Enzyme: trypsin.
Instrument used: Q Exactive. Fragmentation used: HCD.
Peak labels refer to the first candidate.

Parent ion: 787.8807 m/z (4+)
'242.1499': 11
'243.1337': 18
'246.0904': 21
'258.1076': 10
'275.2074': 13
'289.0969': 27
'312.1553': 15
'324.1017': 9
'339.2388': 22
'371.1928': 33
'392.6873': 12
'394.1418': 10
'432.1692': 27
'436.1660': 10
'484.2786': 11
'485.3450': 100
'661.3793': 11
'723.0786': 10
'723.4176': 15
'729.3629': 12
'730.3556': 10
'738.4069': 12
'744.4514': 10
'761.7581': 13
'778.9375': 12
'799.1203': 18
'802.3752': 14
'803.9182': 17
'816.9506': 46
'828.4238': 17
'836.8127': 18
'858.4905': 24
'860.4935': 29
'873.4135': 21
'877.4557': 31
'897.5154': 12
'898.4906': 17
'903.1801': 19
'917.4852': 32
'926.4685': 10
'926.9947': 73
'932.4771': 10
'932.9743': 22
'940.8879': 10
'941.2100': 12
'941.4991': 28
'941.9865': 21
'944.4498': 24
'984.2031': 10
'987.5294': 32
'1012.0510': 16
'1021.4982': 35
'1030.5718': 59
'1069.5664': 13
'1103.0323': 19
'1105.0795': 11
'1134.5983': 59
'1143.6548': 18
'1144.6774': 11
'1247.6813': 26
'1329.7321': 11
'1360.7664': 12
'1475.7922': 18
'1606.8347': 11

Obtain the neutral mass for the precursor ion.
From (m/z − 1.00728) × 4 we get 3147.494 Da.

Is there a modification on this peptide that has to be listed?
Yes. Modification(s): carbamidomethylation on C5, carbamidomethylation on C11 and carbamidomethylation on C21.

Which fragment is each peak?
- 242.1499: int. QL
- 243.1337: b2
- 258.1076: int. EQ
- 275.2074: y2
- 289.0969: int. C(+57.02)Q
- 324.1017: int. YC(+57.02)
- 339.2388: int. PLK
- 371.1928: b3
- 394.1418: int. FMD
- 436.1660: int. C(+57.02)QF
- 484.2786: b4
- 485.3450: y4
- 738.4069: y12 2+
- 744.4514: y6
- 802.3752: b7
- 803.9182: y13 2+
- 858.4905: y7
- 873.4135: b8
- 877.4557: y14 2+
- 932.4771: y15-H2O 2+
- 932.9743: y15-NH3 2+
- 944.4498: b9
- 987.5294: y8
- 1021.4982: y16 2+
- 1103.0323: y17 2+
- 1134.5983: y9
- 1247.6813: y10
- 1360.7664: y11
- 1475.7922: y12
- 1606.8347: y13

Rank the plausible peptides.
IEQLC(+57.02)TGAAYC(+57.02)QFMDLLFENC(+57.02)VPLKK
Chance of being right: 0.99